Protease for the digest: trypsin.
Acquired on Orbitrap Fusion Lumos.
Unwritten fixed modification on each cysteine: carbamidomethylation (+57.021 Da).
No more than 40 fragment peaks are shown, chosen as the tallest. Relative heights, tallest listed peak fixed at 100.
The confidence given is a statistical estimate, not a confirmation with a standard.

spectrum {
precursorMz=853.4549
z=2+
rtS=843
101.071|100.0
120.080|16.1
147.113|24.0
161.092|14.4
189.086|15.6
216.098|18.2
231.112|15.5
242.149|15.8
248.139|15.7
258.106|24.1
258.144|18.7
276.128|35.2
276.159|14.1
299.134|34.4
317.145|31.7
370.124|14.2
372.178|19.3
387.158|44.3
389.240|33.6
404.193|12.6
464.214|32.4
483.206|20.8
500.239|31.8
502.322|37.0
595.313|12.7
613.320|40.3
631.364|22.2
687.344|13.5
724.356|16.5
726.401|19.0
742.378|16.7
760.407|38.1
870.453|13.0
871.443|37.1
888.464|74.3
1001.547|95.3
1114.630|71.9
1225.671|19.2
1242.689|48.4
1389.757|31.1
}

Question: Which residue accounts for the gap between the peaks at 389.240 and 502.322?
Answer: Spacing 113.082 -> leucine or isoleucine (L/I), residue mass 113.084.

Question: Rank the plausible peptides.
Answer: TSQFQLIQEELLEK [99%]

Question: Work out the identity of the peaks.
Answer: imm Q at 101.07, imm F at 120.08, y1 at 147.11, a2 at 161.09, b2 at 189.09, internal-SQ at 216.10, internal-QL at 242.15, internal-QE at 258.11, y2-H2O at 258.14, b3-H2O at 299.13, b3 at 317.15, internal-EEL at 372.18, y3 at 389.24, internal-QFQ at 404.19, b4 at 464.21, y4 at 502.32, y5 at 631.36, b6-H2O at 687.34, y6 at 760.41, y7-H2O at 870.45, y7-NH3 at 871.44, y7 at 888.46, y8 at 1001.55, y9 at 1114.63, y10-NH3 at 1225.67, y10 at 1242.69, y11 at 1389.76

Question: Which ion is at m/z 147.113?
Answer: The signal at m/z 147.113 is annotated y1: the last residue (K), charge 1+.

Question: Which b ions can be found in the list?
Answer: b2, b3 and b4.